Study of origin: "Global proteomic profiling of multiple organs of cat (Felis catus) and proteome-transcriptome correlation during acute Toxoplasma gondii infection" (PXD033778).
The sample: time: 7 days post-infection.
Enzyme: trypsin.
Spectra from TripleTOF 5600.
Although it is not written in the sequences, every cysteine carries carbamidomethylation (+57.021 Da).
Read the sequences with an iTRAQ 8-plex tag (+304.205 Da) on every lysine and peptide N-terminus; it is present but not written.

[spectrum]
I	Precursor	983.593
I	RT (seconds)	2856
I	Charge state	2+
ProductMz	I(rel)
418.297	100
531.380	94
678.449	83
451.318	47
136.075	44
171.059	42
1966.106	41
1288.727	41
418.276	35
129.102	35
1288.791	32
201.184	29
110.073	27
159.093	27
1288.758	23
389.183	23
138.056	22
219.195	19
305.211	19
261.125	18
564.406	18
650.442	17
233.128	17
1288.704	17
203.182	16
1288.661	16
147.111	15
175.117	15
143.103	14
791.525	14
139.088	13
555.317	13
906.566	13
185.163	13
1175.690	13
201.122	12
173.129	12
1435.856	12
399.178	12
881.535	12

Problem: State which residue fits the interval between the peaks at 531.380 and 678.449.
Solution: Spacing 147.069 -> phenylalanine (F), residue mass 147.068.

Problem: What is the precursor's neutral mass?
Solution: The m/z less the proton mass (1.00728), all multiplied by 2, is 1965.171 Da.

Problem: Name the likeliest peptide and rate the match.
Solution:
#1 LLFPAVDDNLLK 99%

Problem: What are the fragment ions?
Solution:
451.318,y1
564.406,y2
791.525,y4
906.566,y5
1288.727,y9
418.297,b1
531.380,b2
678.449,b3
650.442,a3
305.211,cleaved tag